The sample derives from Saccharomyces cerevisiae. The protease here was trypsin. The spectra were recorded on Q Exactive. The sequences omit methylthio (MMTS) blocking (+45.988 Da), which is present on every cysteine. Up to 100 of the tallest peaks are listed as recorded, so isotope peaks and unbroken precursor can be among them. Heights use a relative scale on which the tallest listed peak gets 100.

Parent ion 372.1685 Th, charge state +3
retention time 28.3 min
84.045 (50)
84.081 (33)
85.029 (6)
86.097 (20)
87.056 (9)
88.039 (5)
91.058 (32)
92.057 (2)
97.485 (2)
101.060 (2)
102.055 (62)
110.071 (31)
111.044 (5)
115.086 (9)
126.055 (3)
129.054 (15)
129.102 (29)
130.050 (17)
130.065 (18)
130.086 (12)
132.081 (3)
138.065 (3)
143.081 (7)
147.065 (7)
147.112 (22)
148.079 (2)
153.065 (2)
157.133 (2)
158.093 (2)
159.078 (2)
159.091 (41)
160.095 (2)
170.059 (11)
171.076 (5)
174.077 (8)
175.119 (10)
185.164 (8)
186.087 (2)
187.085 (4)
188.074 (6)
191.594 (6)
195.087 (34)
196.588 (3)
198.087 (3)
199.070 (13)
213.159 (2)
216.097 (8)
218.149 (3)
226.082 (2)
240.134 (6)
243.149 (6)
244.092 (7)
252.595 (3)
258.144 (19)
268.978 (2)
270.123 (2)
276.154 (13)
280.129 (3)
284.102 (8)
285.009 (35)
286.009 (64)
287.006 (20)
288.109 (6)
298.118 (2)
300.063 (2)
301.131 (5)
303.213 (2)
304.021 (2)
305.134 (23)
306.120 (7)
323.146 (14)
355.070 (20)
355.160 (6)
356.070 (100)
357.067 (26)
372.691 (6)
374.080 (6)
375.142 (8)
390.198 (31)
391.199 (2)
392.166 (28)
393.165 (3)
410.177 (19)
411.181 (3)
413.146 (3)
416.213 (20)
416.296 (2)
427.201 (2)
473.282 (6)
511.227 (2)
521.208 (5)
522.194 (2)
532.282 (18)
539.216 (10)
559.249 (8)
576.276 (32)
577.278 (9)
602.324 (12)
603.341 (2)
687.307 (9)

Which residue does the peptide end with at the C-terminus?
The residue is lysine (K).

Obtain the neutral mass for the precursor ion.
Take the m/z, subtract 1.00728, multiply what remains by 3, and you get 1113.484 Da.

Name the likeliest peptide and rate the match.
{"HGQSEWNEK": "99%"}

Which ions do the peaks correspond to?
147.112 (y1) | 276.154 (y2) | 390.198 (y3) | 576.276 (y4) | 195.087 (b2) | 323.146 (b3) | 410.177 (b4) | 539.216 (b5) | 129.102 (y1-H2O) | 130.086 (y1-NH3) | 258.144 (y2-H2O) | 559.249 (y4-NH3) | 280.129 (y4-NH3(2+)) | 687.307 (y5-H2O) | 305.134 (b3-H2O) | 306.120 (b3-NH3) | 392.166 (b4-H2O) | 196.588 (b4-H2O(2+)) | 521.208 (b5-H2O) | 522.194 (b5-NH3) | 511.227 (a5) | 84.045 (imm(E-H2O)) | 84.081 (imm(K-NH3)) | 87.056 (imm(N)) | 102.055 (imm(E)) | 110.071 (imm(H)) | 159.091 (imm(W)) | 160.095 (imm(W) iso1) | 391.199 (y3 iso1) | 411.181 (b4 iso1) | 577.278 (y4 iso1)

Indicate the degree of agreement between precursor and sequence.
Error -0.2 ppm vs. calculated m/z 372.1686.